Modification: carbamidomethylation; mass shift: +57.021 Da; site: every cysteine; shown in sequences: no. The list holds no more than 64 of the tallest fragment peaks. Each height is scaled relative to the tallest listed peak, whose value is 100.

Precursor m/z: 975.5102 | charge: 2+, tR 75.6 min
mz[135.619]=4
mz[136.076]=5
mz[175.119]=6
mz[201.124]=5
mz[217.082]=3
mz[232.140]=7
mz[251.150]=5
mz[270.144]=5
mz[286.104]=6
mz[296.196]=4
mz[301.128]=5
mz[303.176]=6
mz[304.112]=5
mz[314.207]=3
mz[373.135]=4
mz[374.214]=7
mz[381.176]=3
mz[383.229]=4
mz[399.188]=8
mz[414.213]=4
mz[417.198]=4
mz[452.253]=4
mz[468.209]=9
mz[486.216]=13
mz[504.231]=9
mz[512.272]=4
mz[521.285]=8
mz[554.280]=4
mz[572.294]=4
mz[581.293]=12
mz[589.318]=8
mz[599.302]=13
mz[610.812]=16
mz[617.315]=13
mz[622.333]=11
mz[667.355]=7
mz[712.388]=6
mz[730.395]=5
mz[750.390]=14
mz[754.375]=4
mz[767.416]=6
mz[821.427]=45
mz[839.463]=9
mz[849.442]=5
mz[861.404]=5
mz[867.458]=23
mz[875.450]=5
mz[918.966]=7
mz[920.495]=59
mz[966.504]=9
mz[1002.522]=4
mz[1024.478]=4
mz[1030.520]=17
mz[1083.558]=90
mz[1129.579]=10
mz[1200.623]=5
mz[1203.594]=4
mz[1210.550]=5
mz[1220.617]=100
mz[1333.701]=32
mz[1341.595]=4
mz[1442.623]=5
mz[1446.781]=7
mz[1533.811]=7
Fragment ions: y1 175.119, y2 232.140, y3 303.176, y4 374.214, y5 521.285, y6 622.333, y7 750.390, y8 821.427, y9 920.495, y10 1083.558, y11 1220.617, y11++ 610.812, y12 1333.701, y12++ 667.355, y13 1446.781, y14 1533.811, y14++ 767.416, y16++ 875.450, y17++ 918.966, b2 201.124, b4 417.198, b5 504.231, b6 617.315, b7 730.395, b8 867.458, b9 1030.520, b10 1129.579, b11 1200.623, y11-NH3 1203.594, b3-H2O 270.144, b4-H2O 399.188, b5-H2O 486.216, b6-H2O 599.302, b7-H2O 712.388, b8-H2O 849.442, a6 589.318, a8 839.463, a9 1002.522, precursor-H2O++ 966.504, int. SE 217.082, int. LH 251.150, int. SSE-H2O 286.104, int. SLL-H2O 296.196, int. HY 301.128, int. SSE 304.112, int. SLL 314.207, int. LHY 414.213, imm. Y 136.076
Best match: LSSESLLHYVAQTFAAGR [near certain, 99%]
Formula: C87H136N24O27; Error: +2.7 ppm; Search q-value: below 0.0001; Source protein: AT02348p (UQCR-C2, Q9VV75); Residues: 191-208; Organism: Drosophila melanogaster; Order not shown by the fragments: S3-E4

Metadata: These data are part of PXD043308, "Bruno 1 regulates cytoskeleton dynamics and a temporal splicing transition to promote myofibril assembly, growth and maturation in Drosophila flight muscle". This sample is of Drosophila melanogaster origin. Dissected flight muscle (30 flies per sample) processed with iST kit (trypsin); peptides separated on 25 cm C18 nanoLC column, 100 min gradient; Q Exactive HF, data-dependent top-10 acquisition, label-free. Recorded for this sample: material: flight muscle. Peptides were produced with trypsin as the protease. Note that the data were acquired on Q Exactive HF with HCD fragmentation.